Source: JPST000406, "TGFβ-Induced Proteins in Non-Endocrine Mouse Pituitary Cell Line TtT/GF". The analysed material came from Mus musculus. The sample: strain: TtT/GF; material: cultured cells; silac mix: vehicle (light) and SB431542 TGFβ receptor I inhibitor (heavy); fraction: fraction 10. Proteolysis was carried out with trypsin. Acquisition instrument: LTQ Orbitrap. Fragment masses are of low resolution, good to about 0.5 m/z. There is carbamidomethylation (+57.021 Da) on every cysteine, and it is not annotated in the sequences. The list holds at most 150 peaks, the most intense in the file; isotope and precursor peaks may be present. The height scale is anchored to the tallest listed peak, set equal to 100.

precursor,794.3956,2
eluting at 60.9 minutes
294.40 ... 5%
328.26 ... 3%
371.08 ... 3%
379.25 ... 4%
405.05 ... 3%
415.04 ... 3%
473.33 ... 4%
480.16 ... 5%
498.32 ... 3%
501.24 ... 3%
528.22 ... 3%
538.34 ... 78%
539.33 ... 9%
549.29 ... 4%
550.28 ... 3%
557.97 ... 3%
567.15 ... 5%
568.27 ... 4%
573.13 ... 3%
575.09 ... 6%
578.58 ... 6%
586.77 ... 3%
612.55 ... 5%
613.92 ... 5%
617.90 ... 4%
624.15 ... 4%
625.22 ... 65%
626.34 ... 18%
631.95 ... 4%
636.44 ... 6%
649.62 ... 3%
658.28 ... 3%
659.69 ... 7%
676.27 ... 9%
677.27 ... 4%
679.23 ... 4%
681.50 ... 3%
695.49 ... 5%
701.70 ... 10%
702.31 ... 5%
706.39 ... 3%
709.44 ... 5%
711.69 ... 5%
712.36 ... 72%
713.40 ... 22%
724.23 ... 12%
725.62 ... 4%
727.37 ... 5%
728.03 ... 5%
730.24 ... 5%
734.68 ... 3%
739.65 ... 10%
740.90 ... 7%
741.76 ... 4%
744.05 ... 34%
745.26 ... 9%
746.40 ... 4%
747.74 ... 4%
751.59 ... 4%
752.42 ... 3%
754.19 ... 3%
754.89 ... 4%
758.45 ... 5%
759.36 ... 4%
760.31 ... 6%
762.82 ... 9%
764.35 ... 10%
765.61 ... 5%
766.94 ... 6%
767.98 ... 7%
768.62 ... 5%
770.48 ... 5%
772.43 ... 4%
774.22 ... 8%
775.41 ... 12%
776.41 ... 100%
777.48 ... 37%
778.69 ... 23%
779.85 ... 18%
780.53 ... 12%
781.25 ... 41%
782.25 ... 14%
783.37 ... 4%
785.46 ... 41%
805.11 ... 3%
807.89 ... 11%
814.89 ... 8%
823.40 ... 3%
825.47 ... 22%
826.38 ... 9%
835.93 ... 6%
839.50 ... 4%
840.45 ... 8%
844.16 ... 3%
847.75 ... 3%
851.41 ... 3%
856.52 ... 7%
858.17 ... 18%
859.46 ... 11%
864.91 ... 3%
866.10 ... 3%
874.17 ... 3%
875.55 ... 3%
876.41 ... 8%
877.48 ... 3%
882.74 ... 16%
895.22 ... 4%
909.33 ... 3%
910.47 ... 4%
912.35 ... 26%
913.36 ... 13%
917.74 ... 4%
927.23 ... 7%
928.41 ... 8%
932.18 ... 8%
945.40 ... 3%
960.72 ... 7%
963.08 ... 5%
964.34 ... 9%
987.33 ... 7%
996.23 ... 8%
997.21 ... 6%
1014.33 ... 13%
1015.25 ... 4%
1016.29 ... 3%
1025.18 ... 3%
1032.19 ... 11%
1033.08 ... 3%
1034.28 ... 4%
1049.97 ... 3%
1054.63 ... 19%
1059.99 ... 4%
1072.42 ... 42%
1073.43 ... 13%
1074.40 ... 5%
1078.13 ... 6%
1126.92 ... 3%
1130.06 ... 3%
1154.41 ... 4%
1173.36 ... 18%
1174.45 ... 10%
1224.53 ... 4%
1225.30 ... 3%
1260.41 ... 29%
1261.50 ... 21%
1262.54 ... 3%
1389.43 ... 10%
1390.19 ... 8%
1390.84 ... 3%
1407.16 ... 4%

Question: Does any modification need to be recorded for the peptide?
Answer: Yes (a heavy SILAC label on R14).

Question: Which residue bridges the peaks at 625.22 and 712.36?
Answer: The gap is 87.14, which matches serine (S), residue mass 87.03.

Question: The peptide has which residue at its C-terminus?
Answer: That is arginine (R).

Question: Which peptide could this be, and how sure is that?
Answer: TPESTCSLSSPFLR[Label:13C(6)]
Probability correct: 0.99

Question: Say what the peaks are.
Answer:
mz,ion
415.04,b4
538.34,y4
539.33,y4 13C
625.22,y5
626.34,y5 13C
676.27,b6
677.27,b6 13C
712.36,y6
713.40,y6 13C
744.05,y13++
785.46,prec-H2O++
825.47,y7
826.38,y7 13C
858.17,b8-H2O
912.35,y8
913.36,y8 13C
1032.19,b10-H2O
1033.08,b10-H2O 13C
1072.42,y9
1073.43,y9 13C
1173.36,y10
1174.45,y10 13C
1260.41,y11
1261.50,y11 13C
1389.43,y12 or b13-H2O

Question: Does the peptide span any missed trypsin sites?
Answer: No site was missed.